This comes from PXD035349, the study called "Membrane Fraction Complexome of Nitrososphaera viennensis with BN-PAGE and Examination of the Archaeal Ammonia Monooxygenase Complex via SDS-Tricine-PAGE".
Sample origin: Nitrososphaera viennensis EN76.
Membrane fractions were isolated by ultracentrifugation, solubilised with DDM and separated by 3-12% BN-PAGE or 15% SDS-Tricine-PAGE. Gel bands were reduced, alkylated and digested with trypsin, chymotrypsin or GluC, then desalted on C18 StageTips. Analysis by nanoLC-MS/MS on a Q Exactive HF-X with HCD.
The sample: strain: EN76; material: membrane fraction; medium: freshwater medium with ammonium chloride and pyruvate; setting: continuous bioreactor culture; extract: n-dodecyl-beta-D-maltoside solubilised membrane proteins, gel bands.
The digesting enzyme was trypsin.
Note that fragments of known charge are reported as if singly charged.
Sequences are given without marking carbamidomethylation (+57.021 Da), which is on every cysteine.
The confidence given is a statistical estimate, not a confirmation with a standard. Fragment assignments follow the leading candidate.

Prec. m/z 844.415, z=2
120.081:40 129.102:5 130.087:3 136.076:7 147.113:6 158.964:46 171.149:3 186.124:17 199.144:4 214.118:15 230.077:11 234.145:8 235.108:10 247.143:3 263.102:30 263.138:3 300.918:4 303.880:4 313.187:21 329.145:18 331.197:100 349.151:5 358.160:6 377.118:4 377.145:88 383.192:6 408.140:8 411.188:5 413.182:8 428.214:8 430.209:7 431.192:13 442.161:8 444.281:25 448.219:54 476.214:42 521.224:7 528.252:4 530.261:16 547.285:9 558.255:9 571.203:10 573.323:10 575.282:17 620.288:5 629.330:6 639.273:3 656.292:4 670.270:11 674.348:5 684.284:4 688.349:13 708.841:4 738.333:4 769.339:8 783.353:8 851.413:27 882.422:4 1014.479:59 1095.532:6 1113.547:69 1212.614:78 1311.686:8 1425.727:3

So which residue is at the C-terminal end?
K, lysine.

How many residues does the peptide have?
It has 14 residues.

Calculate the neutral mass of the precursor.
It comes to 1686.815 Da, via (m/z − 1.00728) × 2.

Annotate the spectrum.
147.113: y1; 234.145: y2; 331.197: y3; 444.281: y4; 573.323: y5; 688.349: y6; 851.413: y7; 1014.479: y8; 1113.547: y9; 1212.614: y10; 1311.686: y11; 1425.727: y12; 263.102: b2; 377.145: b3; 476.214: b4; 575.282: b5; 674.348: b6; 129.102: y1-H2O; 130.087: y1-NH3; 313.187: y3-H2O; 1095.532: y9-H2O; 558.255: b5-NH3; 235.108: a2; 349.151: a3; 448.219: a4; 547.285: a5; 171.149: internal VV-CO; 186.124: internal NV-CO; 199.144: internal VV; 214.118: internal NV; 230.077: internal DN; 263.138: internal VY; 329.145: internal DNV; 358.160: internal DEL; 408.140: internal YDE; 428.214: internal DNVV; 442.161: internal YYD; 521.224: internal YDEL; 571.203: internal YYDE; 120.081: imm. F; 136.076: imm. Y

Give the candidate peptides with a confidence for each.
FDNVVVYYDELPSK
P(correct): 99%
Other candidates: n/a

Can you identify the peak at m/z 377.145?
m/z: 377.145 | Ion: b3 | Description: the first 3 residues (FDN), charge 1+